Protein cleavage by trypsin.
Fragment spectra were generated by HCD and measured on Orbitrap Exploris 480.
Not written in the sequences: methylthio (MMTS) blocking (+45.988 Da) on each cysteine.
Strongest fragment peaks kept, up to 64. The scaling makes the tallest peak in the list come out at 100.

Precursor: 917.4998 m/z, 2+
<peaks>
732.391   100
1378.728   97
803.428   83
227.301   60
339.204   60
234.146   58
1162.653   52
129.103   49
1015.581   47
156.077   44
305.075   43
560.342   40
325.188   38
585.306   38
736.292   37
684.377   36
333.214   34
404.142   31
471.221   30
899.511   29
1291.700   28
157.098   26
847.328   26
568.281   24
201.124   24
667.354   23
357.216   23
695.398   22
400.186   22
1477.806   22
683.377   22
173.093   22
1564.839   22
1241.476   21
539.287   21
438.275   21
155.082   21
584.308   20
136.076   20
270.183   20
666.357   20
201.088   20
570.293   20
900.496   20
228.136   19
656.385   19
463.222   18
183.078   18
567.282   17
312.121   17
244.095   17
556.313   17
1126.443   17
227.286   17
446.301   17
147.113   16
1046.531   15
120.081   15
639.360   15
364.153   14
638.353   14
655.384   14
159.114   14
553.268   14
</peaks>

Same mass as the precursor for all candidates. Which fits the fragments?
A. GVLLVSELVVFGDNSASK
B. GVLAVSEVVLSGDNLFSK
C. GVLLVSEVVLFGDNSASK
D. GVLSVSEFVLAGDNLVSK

The peptide is GVLSVSEFVLAGDNLVSK (D). Matching b and y ions: 5 for A, 5 for B, 5 for C and 16 for D.

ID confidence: 0.99
Labelled peaks: 120.081 immonium F; 129.103 a2; 147.113 y1; 157.098 b2; 201.124 int. LS; 228.136 int. NL; 234.146 y2; 244.095 int. AGD; 270.183 b3; 333.214 y3; 339.204 b4-H2O; 357.216 b4; 364.153 int. SEF; 400.186 int. GDNL; 438.275 b5-H2O; 446.301 y4; 463.222 int. VSEF; 560.342 y5; 732.391 y7; 803.428 y8; 900.496 b9-H2O; 1015.581 y10; 1162.653 y11; 1291.700 y12; 1378.728 y13; 1477.806 y14; 1564.839 y15